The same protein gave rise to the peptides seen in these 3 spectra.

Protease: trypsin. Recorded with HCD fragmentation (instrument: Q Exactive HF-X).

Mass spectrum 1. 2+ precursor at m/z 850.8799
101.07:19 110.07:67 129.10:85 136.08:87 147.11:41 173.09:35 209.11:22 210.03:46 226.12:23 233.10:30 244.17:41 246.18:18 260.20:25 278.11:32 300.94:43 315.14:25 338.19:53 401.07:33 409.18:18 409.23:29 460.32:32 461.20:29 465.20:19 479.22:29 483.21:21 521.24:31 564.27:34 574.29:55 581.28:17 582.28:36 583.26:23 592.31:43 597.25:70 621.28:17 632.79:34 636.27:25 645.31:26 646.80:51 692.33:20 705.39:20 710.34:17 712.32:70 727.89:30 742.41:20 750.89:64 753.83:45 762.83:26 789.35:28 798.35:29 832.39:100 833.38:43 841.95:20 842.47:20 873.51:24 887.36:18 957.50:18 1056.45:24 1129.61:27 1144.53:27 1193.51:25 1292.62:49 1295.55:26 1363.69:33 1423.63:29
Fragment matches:
- 110.07: H immonium
- 136.08: Y immonium
- 278.11: b2
- 409.18: y4
- 461.20: y8^2
- 521.24: b4
- 597.25: b10^2
- 636.27: b5
- 645.31: y6
- 646.80: b11^2
- 712.32: y13^2
- 753.83: b13-H2O^2
- 762.83: b13^2
- 789.35: b14-H2O^2
- 798.35: b14^2
- 1056.45: b9
- 1193.51: b10
- 1295.55: y12
- 1423.63: y13
Interpretation: YNKDDGSFEHVMTAS
Estimated confidence: 0.99
Close rivals: none

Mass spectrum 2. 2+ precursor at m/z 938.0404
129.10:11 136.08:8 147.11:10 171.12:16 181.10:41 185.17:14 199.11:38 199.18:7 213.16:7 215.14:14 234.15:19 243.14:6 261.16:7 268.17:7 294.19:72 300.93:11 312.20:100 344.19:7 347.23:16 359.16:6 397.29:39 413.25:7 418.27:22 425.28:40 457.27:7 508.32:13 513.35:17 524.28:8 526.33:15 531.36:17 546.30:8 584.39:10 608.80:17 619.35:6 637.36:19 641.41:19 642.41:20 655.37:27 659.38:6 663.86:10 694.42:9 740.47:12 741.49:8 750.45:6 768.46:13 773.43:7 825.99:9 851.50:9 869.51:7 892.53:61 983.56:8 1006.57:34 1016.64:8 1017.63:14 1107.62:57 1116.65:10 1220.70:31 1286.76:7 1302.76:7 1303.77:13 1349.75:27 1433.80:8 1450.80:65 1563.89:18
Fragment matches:
- 129.10: y1-H2O
- 136.08: Y immonium
- 147.11: y1
- 171.12: a2
- 181.10: b2-H2O
- 199.11: b2
- 215.14: TL internal
- 234.15: y2
- 243.14: EL internal
- 294.19: b3-H2O
- 312.20: b3
- 344.19: ITE internal
- 347.23: y3
- 397.29: a4
- 418.27: y4
- 425.28: b4
- 457.27: LITE internal
- 508.32: b5-H2O
- 513.35: y5-H2O
- 526.33: b5
- 531.36: y5
- 546.30: PTYLA internal
- 637.36: b6-H2O
- 655.37: b6
- 659.38: PTYLAL internal
- 694.42: y6
- 750.45: b7-H2O
- 768.46: b7
- 851.50: b8-H2O
- 869.51: b8
- 892.53: y8
- 983.56: b9
- 1006.57: y9
- 1107.62: y10
- 1220.70: y11
- 1349.75: y12
- 1450.80: y13
- 1563.89: y14
Interpretation: PTLITELTNPTYLALSK
Estimated confidence: 0.99
Close rivals: none

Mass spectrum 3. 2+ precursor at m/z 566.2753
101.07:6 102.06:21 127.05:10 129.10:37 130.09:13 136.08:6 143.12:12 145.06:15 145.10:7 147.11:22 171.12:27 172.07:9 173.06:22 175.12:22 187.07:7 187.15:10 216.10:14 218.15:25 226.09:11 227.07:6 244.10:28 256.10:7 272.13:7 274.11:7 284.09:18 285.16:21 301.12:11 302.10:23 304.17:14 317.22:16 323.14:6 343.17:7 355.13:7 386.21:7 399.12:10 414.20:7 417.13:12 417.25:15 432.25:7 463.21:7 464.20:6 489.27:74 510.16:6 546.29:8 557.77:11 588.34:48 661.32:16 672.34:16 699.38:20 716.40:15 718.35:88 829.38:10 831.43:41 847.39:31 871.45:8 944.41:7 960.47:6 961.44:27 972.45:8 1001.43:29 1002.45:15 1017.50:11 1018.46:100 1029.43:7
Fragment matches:
- 102.06: E immonium
- 143.12: a2
- 171.12: b2
- 175.12: y1
- 284.09: EGS(+27.99)-H2O internal
- 285.16: b3
- 301.12: GNE internal
- 302.10: EGS(+27.99) internal
- 304.17: y2
- 386.21: a4
- 414.20: b4
- 417.25: y3
- 546.29: y4
- 557.77: precursor-NH3^2
- 661.32: y5
- 718.35: y6
- 829.38: y7-H2O
- 847.39: y7
- 944.41: y8-NH3
- 961.44: y8
- 1001.43: y9-NH3
- 1018.46: y9
Interpretation: IGNEGS(+27.99)EIER
Estimated confidence: 0.90
Close rivals: none

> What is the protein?
Lactonase family protein (KII88_00795, A0AB35FXC4, Leuconostoc gelidum).

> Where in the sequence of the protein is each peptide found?
PTLITELTNPTYLALSK (34-50), YNKDDGSFEHVMTAS (217-231), IGNEGSEIER (270-279).

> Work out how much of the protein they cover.
12% coverage, from 42 of 343 residues.